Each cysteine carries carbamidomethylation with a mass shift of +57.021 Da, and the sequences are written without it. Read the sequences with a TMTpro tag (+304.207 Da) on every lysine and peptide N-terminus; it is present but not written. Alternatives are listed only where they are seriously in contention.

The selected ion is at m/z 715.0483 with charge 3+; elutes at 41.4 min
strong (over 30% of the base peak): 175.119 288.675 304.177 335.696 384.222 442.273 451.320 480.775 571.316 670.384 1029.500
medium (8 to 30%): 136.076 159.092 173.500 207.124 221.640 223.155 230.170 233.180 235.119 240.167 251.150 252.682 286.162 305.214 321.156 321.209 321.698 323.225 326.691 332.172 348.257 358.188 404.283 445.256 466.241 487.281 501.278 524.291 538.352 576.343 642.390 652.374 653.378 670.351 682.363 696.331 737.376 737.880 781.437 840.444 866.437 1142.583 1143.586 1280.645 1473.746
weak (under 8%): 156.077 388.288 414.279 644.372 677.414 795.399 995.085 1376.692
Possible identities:
1. HEVPPHIYAVTEGAYR (prob. 99%)
PTMs: only the fixed ones
Theoretical neutral mass: 2142.1183 Da
Precursor mass error: +2.2 ppm
Explained intensity: 60%
Bonds covered: 11 of 15
From protein: Myosin heavy chain 14 (Myh14, A0A8I6A9A3)
Protein's organism: Rattus norvegicus
Order taken from the database: P5-H6, T11-E12, G13-Y15
Ions assigned: 670.38 (b(3)); 571.32 (b(2)); 1029.50 (y(9)); 335.70 (b(3)++); 384.22 (b(4)++); 442.27 (b(1)); 175.12 (y(1)); 286.16 (b(2)++); 305.21 (cleaved tag); 501.28 (b(6)++); 1143.59 (y(10) iso1); 1142.58 (y(10)); 466.24 (y(4)); 866.44 (y(8)); 235.12 (internal PH); 221.64 (b(1)++); 207.12 (internal PH-CO); 642.39 (a(3)); 223.16 (internal HI-CO); 136.08 (immonium Y); 737.88 (y(13)++ iso1); 332.17 (internal PPH); 696.33 (y(6)); 326.69 (b(3)-H2O++); 737.38 (y(13)++); 251.15 (internal HI); 321.16 (y(2)-NH3); 1473.75 (y(13)); 445.26 (internal PPHI); 652.37 (b(3)-H2O); 795.40 (y(7)); 1376.69 (y(12)); 414.28 (a(1))

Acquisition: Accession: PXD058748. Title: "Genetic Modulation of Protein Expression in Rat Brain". The material is from Rattus norvegicus. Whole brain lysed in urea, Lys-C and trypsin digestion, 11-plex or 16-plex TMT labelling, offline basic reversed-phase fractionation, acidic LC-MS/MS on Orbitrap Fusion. Digestion was done with trypsin. Fragment spectra were generated by HCD and measured on Orbitrap Fusion.